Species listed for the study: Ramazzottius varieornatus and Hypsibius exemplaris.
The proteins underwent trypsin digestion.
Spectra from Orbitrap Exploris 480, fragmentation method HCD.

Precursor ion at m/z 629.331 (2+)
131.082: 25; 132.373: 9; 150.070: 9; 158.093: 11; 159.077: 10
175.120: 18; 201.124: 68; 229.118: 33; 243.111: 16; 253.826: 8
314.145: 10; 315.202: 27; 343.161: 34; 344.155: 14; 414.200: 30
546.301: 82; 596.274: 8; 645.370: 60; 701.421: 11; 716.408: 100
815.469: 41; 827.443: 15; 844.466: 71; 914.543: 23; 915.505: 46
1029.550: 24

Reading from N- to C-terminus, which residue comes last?
It is arginine (R).

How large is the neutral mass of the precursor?
Multiplying (m/z − 1.00728) by 2 gives a neutral mass of 1256.647 Da.

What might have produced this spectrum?
DLNAQAVGTNVR
Conf.: 0.99
Other candidates: none in contention

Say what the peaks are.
{"131.08": "internal GT-CO", "158.09": "y1-NH3", "159.08": "internal GT", "175.12": "y1", "201.12": "a2", "229.12": "b2", "314.15": "internal NAQ", "343.16": "b3", "414.20": "b4", "546.30": "y5", "596.27": "b6-NH3", "645.37": "y6", "716.41": "y7", "827.44": "y8-NH3", "844.47": "y8", "915.51": "y9", "1029.55": "y10"}

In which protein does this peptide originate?
Alanine--tRNA ligase (BV898_02590, A0A1W0X874, Hypsibius exemplaris), residues 938 to 949.

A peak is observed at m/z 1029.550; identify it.
Ion y10 is the peak at m/z 1029.550: the last 10 residues (NAQAVGTNVR), charge 1+.